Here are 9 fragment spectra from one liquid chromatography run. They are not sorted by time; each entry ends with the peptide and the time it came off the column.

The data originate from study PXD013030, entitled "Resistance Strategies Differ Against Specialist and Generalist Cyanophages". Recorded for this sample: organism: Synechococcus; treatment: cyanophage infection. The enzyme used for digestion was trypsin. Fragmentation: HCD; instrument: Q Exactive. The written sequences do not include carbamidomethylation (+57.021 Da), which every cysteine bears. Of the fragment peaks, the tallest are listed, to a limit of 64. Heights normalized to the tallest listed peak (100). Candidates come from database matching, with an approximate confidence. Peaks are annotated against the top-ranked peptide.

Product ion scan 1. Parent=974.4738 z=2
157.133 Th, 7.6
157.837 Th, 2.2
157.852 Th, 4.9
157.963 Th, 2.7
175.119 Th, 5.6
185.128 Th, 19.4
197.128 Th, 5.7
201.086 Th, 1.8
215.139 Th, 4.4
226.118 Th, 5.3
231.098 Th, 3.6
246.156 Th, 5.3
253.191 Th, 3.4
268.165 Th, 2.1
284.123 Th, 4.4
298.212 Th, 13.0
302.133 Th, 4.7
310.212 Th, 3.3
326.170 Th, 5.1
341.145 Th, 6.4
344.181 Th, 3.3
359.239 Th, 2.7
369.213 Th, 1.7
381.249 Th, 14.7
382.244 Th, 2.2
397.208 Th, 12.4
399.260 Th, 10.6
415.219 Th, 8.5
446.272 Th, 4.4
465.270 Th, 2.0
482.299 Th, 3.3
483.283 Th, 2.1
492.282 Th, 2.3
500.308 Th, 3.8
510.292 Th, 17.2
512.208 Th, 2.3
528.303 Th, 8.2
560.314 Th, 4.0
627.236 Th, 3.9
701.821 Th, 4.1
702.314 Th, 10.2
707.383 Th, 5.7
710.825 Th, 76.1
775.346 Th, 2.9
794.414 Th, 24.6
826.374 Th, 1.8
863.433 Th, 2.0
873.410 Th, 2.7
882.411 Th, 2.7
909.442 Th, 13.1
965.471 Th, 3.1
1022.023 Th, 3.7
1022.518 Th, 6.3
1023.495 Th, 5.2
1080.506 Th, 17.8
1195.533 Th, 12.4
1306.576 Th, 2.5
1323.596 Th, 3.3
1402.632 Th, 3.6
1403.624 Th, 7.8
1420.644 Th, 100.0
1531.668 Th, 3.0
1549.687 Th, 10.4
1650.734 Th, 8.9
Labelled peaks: 1420.644: y13, 710.825: y13++, 794.414: y7, 185.128: b2, 1080.506: y10, 510.292: b5-H2O, 381.249: b4-H2O, 909.442: y8, 298.212: b3, 1195.533: y11, 399.260: b4, 1549.687: y14, 702.314: y13-NH3++, 1650.734: y15, 528.303: b5, 1403.624: y13-NH3, 157.133: a2, 341.145: PQD internal, 707.383: y6, 197.128: LT-H2O internal, 175.119: y1, 246.156: y2, 226.118: PQ internal, 326.170: LTE-H2O internal, 446.272: y4, 215.139: LT internal, 701.821: y13-H2O++, 560.314: y5, 627.236: PQDGNN[Deamidated] internal, 500.308: a5, 1402.632: y13-H2O, 231.098: TE internal, 1323.596: y12, 344.181: LTE internal, 965.471: p-H2O++, 1531.668: y14-H2O, 775.346: y14++, 882.411: y16++, 359.239: y3, 873.410: y16-H2O++, 1306.576: y12-NH3, 512.208: PQDGN internal
Best hit: ALLTEPQDGNN[Deamidated]SFNSLAR
Confidence: confident
tR = 150.9 min

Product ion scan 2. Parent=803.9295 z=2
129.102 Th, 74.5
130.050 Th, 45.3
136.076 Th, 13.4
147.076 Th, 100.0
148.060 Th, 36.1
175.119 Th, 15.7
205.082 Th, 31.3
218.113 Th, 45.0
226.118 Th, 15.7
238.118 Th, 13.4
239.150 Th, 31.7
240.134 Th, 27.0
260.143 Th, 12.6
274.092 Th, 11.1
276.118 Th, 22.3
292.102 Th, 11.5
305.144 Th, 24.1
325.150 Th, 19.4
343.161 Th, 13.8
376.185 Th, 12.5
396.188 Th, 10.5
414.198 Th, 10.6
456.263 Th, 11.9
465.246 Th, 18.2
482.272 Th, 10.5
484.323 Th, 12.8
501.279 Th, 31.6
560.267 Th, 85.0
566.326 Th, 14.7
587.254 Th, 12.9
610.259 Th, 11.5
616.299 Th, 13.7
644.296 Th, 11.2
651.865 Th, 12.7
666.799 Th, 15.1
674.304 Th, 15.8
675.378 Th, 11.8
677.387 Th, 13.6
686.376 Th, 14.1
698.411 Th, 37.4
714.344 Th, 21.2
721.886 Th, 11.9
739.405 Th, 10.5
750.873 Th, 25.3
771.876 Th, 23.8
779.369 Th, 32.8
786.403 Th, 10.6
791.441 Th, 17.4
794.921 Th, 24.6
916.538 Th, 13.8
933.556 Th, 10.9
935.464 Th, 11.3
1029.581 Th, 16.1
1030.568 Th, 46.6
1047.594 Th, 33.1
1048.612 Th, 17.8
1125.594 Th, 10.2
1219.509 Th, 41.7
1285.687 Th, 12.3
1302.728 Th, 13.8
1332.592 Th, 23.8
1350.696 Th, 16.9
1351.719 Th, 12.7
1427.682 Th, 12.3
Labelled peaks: 147.076: y1, 560.267: y6, 1030.568: b9-NH3, 130.050: y1-NH3, 218.113: y2, 1047.594: b9, 239.150: b2-H2O, 240.134: b2-NH3, 794.921: p-H2O++, 305.144: y3, 465.246: b4-NH3, 1350.696: y13, 1029.581: b9-H2O, 674.304: y7, 226.118: PQ internal, 566.326: PLQLN internal, 686.376: b13-H2O++, 343.161: PSAS internal, 916.538: b8-NH3, 1302.728: b12, 651.865: b12++, 376.185: y4, 1285.687: b12-NH3, 721.886: b14-H2O++, 675.378: b6-NH3, 933.556: b8, 414.198: PSASA internal, 482.272: b4, 1125.594: y11
Best hit: QKPQPLQLNPSASAQ
Confidence: confident
tR = 104.7 min

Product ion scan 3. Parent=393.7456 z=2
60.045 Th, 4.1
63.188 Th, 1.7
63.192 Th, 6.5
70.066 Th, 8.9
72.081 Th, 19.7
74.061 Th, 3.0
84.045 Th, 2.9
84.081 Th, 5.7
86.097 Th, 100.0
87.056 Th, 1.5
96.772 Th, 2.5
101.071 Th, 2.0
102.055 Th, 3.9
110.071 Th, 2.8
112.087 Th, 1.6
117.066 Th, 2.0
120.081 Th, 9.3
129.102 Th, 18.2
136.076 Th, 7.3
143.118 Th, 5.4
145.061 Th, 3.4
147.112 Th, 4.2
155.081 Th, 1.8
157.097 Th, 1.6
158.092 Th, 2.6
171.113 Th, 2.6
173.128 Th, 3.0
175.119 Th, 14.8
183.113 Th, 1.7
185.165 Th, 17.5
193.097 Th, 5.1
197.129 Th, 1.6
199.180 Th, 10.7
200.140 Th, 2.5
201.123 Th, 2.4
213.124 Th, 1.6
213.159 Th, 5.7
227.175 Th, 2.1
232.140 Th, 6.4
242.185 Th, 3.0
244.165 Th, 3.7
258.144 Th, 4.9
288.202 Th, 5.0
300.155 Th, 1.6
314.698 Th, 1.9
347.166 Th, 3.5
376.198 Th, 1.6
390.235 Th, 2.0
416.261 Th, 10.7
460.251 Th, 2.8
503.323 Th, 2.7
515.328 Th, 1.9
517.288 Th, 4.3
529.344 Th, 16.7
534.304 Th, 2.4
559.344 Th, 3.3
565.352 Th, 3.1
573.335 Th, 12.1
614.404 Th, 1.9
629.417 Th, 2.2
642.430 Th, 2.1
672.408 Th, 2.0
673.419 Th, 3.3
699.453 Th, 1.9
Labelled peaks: 86.097: L/I immonium, 529.344: y4, 175.119: y1, 416.261: y3, 199.180: LI-CO internal, 143.118: GL-CO internal, 288.202: y2, 258.144: b3, 60.045: a1, 145.061: b2, 84.045: Q-NH3 immonium, 158.092: y1-NH3, 171.113: GL internal, 227.175: LI internal, 642.430: y5, 117.066: a2, 101.071: Q immonium, 699.453: y6, 112.087: R-NH3 immonium
Best hit: SGLIQLR
Confidence: confident
tR = 110.3 min

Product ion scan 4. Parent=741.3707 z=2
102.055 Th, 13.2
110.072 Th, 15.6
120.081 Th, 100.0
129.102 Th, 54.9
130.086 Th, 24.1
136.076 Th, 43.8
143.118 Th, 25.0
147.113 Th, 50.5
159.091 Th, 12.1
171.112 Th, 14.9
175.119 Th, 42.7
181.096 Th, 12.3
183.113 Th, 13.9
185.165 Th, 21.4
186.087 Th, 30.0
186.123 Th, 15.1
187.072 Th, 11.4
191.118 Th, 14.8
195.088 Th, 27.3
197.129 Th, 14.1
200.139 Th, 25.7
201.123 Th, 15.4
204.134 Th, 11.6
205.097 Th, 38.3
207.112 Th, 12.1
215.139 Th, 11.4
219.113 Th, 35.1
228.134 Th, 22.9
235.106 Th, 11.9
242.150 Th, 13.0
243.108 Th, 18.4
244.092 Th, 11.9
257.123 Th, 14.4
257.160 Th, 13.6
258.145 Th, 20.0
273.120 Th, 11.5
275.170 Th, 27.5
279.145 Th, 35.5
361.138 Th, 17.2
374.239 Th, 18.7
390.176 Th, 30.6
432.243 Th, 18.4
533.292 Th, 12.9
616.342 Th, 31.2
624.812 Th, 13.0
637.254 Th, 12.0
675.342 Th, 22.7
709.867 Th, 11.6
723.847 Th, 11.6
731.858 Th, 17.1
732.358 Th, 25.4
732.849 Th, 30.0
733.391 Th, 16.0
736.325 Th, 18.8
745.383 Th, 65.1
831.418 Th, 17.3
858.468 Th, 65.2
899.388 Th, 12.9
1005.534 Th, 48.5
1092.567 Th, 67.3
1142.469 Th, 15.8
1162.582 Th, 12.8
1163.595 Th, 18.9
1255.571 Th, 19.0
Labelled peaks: 120.081: F immonium, 1092.567: y9, 858.468: y7, 745.383: y6, 129.102: y1-H2O, 147.113: y1, 1005.534: y8, 205.097: b2, 616.342: y5, 390.176: b4, 186.087: GQ internal, 275.170: y2, 200.139: QV-CO internal, 130.086: y1-NH3, 228.134: QV internal, 258.145: y2-NH3, 374.239: y3, 243.108: NQ internal, 257.160: y2-H2O, 102.055: E immonium, 207.112: SF-CO internal, 235.106: SF internal, 244.092: EN internal, 273.120: GQS internal
Best hit: FGGQSFIENQVQK
Confidence: confident
tR = 130.7 min

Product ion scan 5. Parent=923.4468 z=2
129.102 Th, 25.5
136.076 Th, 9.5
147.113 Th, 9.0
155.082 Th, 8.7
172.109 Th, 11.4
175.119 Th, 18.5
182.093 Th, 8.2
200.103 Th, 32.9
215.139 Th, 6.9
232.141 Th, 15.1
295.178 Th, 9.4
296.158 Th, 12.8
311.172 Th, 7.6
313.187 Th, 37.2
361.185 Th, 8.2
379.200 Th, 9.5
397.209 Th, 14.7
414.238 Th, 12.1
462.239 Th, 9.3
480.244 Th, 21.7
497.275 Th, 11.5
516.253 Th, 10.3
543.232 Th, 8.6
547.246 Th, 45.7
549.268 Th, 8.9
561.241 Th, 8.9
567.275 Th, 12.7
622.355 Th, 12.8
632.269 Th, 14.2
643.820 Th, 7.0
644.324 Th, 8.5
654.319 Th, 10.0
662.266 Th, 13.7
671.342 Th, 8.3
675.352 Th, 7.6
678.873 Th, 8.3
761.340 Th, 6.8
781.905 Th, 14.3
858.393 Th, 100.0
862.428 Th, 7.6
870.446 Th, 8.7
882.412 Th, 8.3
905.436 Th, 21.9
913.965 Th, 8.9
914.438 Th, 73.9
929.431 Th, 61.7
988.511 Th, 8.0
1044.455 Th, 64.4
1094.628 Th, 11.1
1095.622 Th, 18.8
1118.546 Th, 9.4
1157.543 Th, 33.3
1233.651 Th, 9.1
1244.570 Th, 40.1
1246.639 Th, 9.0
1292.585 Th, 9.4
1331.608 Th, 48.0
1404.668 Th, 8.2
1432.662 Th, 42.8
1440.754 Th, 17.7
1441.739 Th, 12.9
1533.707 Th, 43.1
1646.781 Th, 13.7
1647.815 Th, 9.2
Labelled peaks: 858.393: y8, 914.438: p-H2O++, 1044.455: y10, 929.431: y9, 1331.608: y13, 547.246: y5, 1533.707: y15, 1432.662: y14, 1244.570: y12, 313.187: b3, 1157.543: y11, 200.103: b2, 175.119: y1, 232.141: y2, 397.209: b4-NH3, 1646.781: y16, 662.266: y6, 296.158: b3-NH3, 414.238: b4, 497.275: b5-H2O, 172.109: a2, 295.178: b3-H2O, 671.342: b7-H2O, 361.185: y3, 182.093: b2-H2O, 215.139: LT internal, 761.340: y7
Best hit: QALTTSSLDAPVN[Deamidated]GEEGR
Confidence: confident
tR = 121.6 min

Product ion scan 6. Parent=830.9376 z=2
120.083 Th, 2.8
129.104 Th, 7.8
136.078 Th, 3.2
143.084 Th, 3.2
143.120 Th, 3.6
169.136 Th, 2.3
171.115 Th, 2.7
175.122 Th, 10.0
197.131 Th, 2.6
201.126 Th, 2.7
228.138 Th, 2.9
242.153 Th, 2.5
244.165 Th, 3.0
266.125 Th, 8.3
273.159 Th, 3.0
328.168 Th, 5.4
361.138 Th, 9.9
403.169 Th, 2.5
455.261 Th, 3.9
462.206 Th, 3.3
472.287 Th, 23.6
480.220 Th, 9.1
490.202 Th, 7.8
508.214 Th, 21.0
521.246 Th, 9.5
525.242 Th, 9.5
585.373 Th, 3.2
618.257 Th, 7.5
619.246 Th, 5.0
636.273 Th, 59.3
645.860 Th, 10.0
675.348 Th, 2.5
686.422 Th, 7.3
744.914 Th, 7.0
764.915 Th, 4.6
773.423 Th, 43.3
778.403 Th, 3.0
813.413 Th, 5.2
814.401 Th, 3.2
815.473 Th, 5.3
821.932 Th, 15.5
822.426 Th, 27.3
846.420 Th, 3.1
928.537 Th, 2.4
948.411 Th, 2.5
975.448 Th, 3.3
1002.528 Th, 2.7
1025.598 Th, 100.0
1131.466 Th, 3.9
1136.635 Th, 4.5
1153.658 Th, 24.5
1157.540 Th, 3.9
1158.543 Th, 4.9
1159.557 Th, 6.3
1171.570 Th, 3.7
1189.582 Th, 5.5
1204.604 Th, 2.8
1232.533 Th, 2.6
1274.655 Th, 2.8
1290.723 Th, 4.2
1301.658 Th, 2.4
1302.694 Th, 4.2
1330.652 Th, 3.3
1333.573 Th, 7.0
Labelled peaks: 1025.598: y9, 636.273: b6, 773.423: y14++, 822.426: p-NH3++, 1153.658: y10, 472.287: y4, 508.214: b5, 821.932: p-H2O++, 645.860: y11++, 175.122: y1, 480.220: a5, 266.125: HQ internal, 490.202: b5-H2O, 618.257: b6-H2O, 686.422: y6, 744.914: y13++, 1189.582: b11, 815.473: y7, 619.246: b6-NH3, 764.915: y14-NH3++, 1136.635: y10-NH3, 1290.723: y11, 455.261: y4-NH3, 1171.570: b11-H2O, 975.448: b9, 585.373: y5, 846.420: b8, 928.537: y8
Best hit: DGPTHQPIETIPSLR
Confidence: confident
tR = 131.1 min

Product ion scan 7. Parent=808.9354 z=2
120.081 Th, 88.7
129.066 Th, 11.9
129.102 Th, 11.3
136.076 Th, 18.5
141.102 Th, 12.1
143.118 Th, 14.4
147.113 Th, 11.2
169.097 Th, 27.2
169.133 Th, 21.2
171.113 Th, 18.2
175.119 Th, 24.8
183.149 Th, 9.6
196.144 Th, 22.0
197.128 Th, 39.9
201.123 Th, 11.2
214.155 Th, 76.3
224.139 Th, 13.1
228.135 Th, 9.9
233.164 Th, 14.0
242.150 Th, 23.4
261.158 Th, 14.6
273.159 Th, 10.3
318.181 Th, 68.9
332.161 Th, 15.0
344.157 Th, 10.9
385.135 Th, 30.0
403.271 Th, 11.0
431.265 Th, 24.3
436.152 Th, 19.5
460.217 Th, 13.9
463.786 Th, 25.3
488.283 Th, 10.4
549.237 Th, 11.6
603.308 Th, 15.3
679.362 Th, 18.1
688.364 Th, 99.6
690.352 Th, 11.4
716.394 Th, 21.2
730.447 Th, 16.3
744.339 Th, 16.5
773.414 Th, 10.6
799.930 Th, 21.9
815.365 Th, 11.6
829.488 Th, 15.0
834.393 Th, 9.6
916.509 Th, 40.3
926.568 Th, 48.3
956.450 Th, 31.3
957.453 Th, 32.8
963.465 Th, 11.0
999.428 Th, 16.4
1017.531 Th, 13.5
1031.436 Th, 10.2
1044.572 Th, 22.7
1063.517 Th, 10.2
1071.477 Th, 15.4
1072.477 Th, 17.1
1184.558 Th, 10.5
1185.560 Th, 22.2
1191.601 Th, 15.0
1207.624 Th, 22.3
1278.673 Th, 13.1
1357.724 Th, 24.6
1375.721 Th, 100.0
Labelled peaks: 1375.721: y12, 688.364: y12++, 214.155: a2, 916.509: y8, 175.119: y1, 242.150: b2, 1044.572: y9, 1207.624: y10, 799.930: p-H2O++, 716.394: y6, 136.076: Y immonium, 679.362: y12-H2O++, 603.308: y5, 332.161: PAY internal, 460.217: PAYQ internal, 224.139: b2-H2O, 1278.673: y11, 488.283: y4
Best hit: QIPAYQSLIDEALR
Confidence: confident
tR = 211.4 min

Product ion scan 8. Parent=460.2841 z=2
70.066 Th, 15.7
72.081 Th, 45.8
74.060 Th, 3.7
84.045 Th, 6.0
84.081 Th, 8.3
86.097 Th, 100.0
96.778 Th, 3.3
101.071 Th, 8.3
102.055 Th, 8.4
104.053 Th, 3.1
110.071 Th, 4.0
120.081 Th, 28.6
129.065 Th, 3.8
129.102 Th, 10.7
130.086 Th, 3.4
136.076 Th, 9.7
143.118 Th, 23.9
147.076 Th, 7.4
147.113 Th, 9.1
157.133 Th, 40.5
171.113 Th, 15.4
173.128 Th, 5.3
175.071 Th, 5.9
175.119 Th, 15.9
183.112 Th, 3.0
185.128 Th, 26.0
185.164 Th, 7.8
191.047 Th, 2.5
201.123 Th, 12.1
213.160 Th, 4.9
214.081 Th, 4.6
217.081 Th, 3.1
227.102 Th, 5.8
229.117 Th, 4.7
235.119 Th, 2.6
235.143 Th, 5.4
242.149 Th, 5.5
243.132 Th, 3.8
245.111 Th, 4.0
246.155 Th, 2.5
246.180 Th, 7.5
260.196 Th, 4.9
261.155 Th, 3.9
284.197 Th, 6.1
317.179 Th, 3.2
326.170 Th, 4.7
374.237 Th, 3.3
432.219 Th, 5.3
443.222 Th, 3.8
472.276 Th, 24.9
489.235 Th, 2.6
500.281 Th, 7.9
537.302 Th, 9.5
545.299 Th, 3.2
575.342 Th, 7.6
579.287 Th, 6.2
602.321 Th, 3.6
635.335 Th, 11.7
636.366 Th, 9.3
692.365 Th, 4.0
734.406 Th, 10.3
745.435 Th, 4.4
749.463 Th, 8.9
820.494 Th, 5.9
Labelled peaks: 86.097: L/I immonium, 72.081: V immonium, 143.118: a2, 171.113: b2, 129.102: y1-H2O, 136.076: Y immonium, 537.302: y5, 636.366: y6, 147.113: y1, 749.463: y7, 84.081: K-NH3 immonium, 246.180: y2, 284.197: b3, 820.494: y8, 130.086: y1-NH3, 374.237: y4
Best hit: VAIVYAGVK
Confidence: confident
tR = 107.6 min

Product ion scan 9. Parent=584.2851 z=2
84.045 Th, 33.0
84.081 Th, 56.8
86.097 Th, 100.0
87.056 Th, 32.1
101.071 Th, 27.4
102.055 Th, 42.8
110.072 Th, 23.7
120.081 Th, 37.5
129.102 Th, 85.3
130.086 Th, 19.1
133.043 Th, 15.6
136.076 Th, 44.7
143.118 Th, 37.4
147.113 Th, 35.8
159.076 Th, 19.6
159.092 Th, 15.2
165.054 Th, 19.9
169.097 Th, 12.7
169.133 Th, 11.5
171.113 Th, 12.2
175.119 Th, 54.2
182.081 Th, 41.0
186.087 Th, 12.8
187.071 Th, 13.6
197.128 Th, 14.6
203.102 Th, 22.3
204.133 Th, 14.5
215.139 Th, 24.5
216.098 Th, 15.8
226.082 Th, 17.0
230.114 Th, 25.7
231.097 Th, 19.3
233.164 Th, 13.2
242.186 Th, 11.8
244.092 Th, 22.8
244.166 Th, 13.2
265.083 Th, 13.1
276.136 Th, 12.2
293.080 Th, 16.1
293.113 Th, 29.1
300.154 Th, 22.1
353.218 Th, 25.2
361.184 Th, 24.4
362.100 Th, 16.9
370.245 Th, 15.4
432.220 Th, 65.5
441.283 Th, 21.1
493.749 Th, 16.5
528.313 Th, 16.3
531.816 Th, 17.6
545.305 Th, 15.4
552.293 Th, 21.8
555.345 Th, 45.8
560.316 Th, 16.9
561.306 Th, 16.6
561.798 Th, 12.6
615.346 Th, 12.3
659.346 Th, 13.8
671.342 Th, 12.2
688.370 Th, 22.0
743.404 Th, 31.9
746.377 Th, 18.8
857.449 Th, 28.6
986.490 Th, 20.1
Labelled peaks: 86.097: L/I immonium, 84.081: K-NH3 immonium, 136.076: Y immonium, 102.055: E immonium, 182.081: y1, 84.045: E-H2O immonium, 87.056: N immonium, 743.404: b8, 293.113: y2-H2O, 857.449: b9, 101.071: Q immonium, 230.114: AAS internal, 353.218: b4-NH3, 441.283: b5, 986.490: b10, 493.749: b10++, 528.313: b6, 370.245: b4, 169.097: b2-NH3, 615.346: b7
Best hit: KGLAASSQNEY
Confidence: confident
tR = 67.4 min